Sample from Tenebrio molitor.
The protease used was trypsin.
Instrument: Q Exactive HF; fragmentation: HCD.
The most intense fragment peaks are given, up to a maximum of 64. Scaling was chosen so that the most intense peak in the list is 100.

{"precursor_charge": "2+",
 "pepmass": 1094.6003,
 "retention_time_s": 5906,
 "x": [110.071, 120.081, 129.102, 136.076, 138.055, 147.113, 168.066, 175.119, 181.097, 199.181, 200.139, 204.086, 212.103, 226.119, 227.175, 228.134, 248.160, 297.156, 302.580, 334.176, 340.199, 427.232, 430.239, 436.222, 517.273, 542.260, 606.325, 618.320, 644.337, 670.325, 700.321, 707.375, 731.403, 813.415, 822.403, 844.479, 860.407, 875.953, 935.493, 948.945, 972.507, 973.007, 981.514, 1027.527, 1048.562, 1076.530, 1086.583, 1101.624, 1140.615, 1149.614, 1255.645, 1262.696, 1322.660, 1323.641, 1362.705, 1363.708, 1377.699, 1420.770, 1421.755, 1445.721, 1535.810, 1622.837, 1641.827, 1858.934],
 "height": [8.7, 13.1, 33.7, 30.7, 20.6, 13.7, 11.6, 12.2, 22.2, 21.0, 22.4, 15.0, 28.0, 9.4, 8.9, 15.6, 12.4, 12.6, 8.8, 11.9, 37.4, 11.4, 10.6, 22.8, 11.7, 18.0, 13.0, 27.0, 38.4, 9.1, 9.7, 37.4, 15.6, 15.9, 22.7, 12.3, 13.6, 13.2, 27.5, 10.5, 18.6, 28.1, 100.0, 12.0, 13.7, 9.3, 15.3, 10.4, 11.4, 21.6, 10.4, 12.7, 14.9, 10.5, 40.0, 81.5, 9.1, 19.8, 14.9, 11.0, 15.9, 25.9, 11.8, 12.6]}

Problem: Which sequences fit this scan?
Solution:
* IIPNKSDGTLTIIDTGIGMTK (almost certain, 99%)

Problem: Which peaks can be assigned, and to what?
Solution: y_1+ +K 147.113; y_2+ +T 248.160; y_4+ +GM 436.222; y_6+ +GI 606.325; y_7+ +T 707.375; y_8+ +D 822.403; y_9+ +I 935.493; y_10+ +I 1048.562; y_11+ +T 1149.614; y_12+ +L 1262.696; y_14+ +GT 1420.770; y_15+ +D 1535.810; y_16+ +S 1622.837; y_17++ +K 875.953; y_19++ +PN 981.514; b_2+ +II 227.175; b_11+ 1140.615; y_1-H2O+ 129.102; y_19-H2O++ 972.507; y_19-NH3++ 973.007; a_2+ 199.181; int. GIG 228.134; int. PNK 340.199; int. PNKS 427.232; int. PNKSD 542.260

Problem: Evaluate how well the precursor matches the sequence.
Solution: Theory gives m/z 1094.5983; the error is then +1.8 ppm.

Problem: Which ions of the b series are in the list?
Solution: b2 and b11.

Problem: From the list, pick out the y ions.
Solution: y1, y2, y4, y6, y7, y8, y9, y10, y11, y12, y14, y15, y16, y17 and y19.